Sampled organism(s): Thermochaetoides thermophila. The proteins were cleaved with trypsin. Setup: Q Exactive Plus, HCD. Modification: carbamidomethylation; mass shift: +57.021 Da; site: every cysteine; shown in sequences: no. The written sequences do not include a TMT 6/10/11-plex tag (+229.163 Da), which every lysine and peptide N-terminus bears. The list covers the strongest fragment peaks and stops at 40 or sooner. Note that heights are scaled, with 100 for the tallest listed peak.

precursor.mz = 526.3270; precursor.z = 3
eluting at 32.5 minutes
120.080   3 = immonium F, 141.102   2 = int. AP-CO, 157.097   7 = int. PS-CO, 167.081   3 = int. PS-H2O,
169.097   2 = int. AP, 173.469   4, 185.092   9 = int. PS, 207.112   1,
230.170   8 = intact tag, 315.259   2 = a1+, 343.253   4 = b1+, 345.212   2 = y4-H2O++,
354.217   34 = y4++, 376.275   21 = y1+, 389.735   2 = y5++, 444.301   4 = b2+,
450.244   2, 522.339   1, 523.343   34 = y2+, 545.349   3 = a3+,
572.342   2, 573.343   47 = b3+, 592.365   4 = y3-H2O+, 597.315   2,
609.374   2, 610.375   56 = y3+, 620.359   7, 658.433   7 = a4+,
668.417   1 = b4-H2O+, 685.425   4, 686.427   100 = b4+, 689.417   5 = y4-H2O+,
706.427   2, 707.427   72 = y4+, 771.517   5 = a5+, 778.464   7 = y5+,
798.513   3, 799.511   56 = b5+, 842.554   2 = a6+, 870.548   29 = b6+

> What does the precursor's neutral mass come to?
Multiplying (m/z − 1.00728) by 3 gives a neutral mass of 1575.959 Da.

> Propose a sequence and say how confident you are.
LTELLAPSFK [99%]